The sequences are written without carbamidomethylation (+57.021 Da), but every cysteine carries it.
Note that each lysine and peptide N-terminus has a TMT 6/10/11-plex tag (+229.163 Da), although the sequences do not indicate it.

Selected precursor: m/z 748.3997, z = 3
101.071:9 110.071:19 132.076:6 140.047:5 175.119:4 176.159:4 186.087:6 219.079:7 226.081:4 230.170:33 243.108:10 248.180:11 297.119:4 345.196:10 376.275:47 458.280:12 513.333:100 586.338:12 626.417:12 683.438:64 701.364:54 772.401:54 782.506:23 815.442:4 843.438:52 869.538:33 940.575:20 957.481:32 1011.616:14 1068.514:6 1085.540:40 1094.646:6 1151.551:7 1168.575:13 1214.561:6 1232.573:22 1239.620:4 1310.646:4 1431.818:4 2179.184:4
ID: DIQDAANQM(+15.99)AASVGIHK - 0.99
Mods: oxidation on M9
Bonds covered: 16 of 16
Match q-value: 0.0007
From protein: Nck-associated protein 1 homolog (napA, A7RU46)
Location: 319-335
Organism: Nematostella vectensis
Ion assignments:
376.28 y1
513.33 y2
626.42 y3
683.44 y4
782.51 y5
869.54 y6
940.58 y7
1011.62 y8
345.20 b1
458.28 b2
586.34 b3
701.36 b4
772.40 b5
843.44 b6
957.48 b7
1085.54 b8
1232.57 b9
1094.65 y9-64
1068.51 b8-17
1168.58 b9-64
1214.56 b9-18
1239.62 b10-64
1310.65 b11-64
815.44 a6
186.09 int(AN)
219.08 int(M(+15.99)A)
243.11 int(NQ)
101.07 imm(Q)
110.07 imm(H)
230.17 intact tag

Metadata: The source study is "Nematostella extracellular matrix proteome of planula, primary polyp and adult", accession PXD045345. In terms of species, the sample is from Nematostella vectensis. Sample conditions: material: decellularized mesoglea (extracellular matrix). Enzyme used for proteolysis: trypsin. Spectrometer: Q Exactive.